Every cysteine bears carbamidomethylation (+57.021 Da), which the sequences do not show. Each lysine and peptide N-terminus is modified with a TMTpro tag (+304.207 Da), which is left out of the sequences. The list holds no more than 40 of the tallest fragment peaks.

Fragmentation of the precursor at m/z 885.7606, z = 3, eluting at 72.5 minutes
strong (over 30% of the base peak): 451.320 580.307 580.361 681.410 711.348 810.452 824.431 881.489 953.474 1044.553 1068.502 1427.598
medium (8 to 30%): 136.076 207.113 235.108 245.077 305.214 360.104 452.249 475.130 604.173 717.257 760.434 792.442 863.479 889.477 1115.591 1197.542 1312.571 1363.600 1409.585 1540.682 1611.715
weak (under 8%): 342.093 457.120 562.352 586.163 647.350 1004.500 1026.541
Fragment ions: 451.320 [y1 +K]; 580.361 [y2 +E]; 681.410 [y3 +T]; 810.452 [y4 +E]; 881.489 [y5 +A]; 1044.553 [y6 +Y]; 1115.591 [y7 +A]; 452.249 [b1 +M[Oxidation]]; 580.307 [b2 +Q]; 711.348 [b3 +M]; 824.431 [b4 +L]; 953.474 [b5 +E]; 1068.502 [b6 +D]; 1197.542 [b7 +E]; 1312.571 [b8 +D]; 1427.598 [b9 +D]; 1540.682 [b10 +L]; 1611.715 [b11 +A]; 562.352 [y2-H2O]; 792.442 [y4-H2O]; 863.479 [y5-H2O]; 1026.541 [y6-H2O]; 647.350 [b3-CH4SO]; 760.434 [b4-CH4SO]; 889.477 [b5-CH4SO]; 1004.500 [b6-CH4SO]; 1363.600 [b9-CH4SO]; 1409.585 [b9-H2O]; 207.113 [int(AY-CO)]; 235.108 [int(AY)]; 245.077 [int(ED)]; 342.093 [int(DED-H2O)]; 360.104 [int(DED)]; 475.130 [int(DEDD)]; 136.076 [Y immonium]; 305.214 [cleaved tag]
Proposed sequence: M[Oxidation]QMLEDEDDLAYAETEK
Confidence in the match: 0.99
Other candidates: none close
Formula: C100[13C]14H181N21[15N]4O42S2
Calculated mass: 2654.2588 Da
Precursor mass error: +0.4 ppm
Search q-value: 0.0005
Taxon: Rattus norvegicus
Order not fixed by the main ion series: none

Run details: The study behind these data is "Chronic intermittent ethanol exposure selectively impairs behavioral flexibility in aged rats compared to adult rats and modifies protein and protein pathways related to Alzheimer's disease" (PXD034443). Sample source (organism): Rattus norvegicus. Sample details: material: hippocampus; time: aged (70 weeks old at start); tmt mix: ethanol gavage and water gavage rats; fraction: 5. Proteins were proteolysed with trypsin. Acquisition instrument: Q Exactive HF.